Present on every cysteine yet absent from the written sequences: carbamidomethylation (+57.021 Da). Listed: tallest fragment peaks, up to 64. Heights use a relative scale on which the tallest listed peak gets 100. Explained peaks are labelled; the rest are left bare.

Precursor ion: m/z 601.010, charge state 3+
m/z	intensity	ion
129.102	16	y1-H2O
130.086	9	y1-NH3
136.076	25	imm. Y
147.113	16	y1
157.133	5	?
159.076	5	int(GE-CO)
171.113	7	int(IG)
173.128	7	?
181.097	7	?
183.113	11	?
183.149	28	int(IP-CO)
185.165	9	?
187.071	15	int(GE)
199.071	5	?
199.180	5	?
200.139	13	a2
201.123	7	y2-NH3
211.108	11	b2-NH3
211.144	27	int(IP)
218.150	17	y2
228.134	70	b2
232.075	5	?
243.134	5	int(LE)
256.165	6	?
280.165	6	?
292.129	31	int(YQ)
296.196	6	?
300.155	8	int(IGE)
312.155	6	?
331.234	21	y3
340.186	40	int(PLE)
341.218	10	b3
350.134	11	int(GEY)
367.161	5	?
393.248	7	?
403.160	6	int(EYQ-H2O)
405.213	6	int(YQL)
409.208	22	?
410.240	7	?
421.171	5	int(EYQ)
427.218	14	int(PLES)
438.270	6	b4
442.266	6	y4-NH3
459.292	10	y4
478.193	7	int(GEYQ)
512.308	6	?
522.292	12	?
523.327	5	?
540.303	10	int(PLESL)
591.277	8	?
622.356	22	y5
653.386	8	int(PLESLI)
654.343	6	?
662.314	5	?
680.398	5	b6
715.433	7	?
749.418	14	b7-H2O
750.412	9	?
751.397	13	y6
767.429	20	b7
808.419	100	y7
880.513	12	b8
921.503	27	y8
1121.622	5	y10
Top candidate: LNIPLESLIGEYQLAK
Probability: 99%
Modified residues: none
Elemental formula: C83H137N19O25
Theoretical neutral mass: 1800.0033 Da
Backbone bonds with an ion: 13 of 15
Precursor neutral mass: 1800.008 Da

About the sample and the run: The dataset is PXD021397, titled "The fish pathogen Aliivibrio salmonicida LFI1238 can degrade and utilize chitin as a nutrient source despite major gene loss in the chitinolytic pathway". The sample comes from Aliivibrio salmonicida LFI1238. The protein sample was treated with trypsin for digestion. For these measurements the instrument was Q Exactive and fragmentation was done by HCD.